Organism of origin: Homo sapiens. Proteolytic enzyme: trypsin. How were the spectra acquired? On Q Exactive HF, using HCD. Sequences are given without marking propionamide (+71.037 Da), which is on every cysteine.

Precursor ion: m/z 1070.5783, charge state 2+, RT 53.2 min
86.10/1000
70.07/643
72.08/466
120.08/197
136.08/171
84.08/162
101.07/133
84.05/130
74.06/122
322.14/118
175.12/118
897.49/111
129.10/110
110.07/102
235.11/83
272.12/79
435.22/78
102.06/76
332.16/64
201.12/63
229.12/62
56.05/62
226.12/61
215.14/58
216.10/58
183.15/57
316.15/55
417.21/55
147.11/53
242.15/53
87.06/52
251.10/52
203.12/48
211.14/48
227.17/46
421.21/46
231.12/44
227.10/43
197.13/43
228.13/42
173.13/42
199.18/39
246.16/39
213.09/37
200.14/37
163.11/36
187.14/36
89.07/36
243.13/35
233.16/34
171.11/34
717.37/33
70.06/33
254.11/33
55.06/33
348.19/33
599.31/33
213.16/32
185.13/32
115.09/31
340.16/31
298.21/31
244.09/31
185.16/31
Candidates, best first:
- TVGEIKQFVSQLPHMQAAR | 0.40
Precursor neutral mass: 2139.142 Da
Labelled peaks: 86.10: Imm-L/I, 70.07: Imm-P, 72.08: Imm-V, 120.08: Imm-F, 84.08: Imm-K-NH3, 101.07: Imm-Q, 84.05: Imm-E-H2O, 74.06: a1, 175.12: y1, 110.07: Imm-H, 102.06: Imm-E, 201.12: b2, 215.14: int. EI-CO, 216.10: int. SQ, 183.15: int. LP-CO, 242.15: int. QL, 211.14: int. LP, 173.13: a2, 246.16: y2, 243.13: int. EI